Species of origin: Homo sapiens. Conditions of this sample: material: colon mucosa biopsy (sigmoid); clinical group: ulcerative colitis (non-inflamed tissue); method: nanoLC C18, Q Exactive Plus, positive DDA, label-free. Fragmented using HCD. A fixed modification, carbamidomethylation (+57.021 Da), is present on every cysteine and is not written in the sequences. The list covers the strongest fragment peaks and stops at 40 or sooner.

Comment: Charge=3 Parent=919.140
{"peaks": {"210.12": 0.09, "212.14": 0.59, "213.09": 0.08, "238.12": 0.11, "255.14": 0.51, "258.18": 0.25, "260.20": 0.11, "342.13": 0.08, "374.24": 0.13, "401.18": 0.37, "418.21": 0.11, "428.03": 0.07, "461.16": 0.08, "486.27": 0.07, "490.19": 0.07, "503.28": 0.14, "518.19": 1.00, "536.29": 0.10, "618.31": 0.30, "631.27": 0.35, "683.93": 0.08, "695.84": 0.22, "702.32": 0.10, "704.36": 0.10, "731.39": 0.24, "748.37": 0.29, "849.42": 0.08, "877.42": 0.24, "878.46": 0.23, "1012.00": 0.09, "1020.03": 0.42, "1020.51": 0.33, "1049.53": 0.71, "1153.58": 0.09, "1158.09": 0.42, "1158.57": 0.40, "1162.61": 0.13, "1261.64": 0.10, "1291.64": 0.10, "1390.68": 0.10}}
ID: SVPRYLPRPAN(+0.98)PDEIGNFIDENLK (prob. 0.70) / SVPRYLPRPANPDEIGNFIDENLK as its M+1 isotope (prob. 0.10) / SVPR(+0.98)YLPRPANPDEIGNFIDENLK (prob. 0.10)
Protein's organism: Homo sapiens
Neutral mass: 2754.398 Da
Fragment matches for the leading candidate:
m/z 260.20: y2
m/z 342.13: internal-PDE
m/z 374.24: y3
m/z 503.28: y4
m/z 618.31: y5
m/z 731.39: y6
m/z 878.46: y7
m/z 1012.00: y18-NH3^2
m/z 1020.51: y18^2
m/z 1049.53: y9
m/z 1158.57: y20^2
m/z 1162.61: y10
m/z 1291.64: y11